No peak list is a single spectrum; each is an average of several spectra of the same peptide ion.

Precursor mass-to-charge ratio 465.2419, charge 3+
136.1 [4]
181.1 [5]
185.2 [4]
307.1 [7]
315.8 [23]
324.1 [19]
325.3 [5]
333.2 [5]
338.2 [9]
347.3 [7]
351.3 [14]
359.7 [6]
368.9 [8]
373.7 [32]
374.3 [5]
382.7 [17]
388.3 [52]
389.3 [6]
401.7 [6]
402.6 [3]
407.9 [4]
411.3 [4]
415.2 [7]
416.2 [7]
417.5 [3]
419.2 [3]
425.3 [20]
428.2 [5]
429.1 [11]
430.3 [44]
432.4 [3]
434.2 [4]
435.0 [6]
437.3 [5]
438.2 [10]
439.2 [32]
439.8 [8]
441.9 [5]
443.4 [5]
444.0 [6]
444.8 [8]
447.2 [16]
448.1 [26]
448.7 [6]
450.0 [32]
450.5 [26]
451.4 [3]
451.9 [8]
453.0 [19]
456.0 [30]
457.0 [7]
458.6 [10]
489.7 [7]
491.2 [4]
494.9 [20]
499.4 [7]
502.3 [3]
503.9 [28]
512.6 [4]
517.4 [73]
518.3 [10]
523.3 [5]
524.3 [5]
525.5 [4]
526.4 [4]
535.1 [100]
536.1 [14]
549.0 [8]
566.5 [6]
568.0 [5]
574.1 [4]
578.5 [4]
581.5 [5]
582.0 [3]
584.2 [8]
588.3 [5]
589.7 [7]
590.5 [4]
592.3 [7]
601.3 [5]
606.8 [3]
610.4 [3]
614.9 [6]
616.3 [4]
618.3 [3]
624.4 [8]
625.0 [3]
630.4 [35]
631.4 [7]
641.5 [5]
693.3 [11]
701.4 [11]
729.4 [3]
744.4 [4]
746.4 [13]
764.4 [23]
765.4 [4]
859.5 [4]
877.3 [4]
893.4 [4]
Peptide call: GYHYATALEGALK
Confidence: firm, 99%
Molecular formula: C64H96N16O19
Calculated monoisotopic mass: 1392.7038 Da
Backbone bonds with an ion: 6 of 12
Protein: Probable glutamine--fructose-6-phosphate aminotransferase [isomerizing] (SPBC12C2.11, Q09740)
Species: Schizosaccharomyces pombe
Assigned peaks: 136.1 imm(Y) | 315.8 y6^2+ | 338.2 b6-18^2+ | 351.3 y7^2+ | 373.7 b7-18^2+ | 382.7 b7^2+ | 388.3 y4 | 389.3 y4 13C | 430.3 b8-18^2+ | 437.3 y9^2+ | 439.2 b8^2+ | 494.9 b9-18^2+ | 503.9 b9^2+ | 517.4 y5 | 518.3 y5 13C | 592.3 b5 | 630.4 y6 | 631.4 y6 13C | 693.3 b6 | 701.4 y7 | 746.4 b7-18 | 764.4 b7 | 765.4 b7 13C

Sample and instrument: Species: Schizosaccharomyces pombe. The technique used to fragment the peptides was CID. MS2 resolution: low (0.5 m/z tolerance).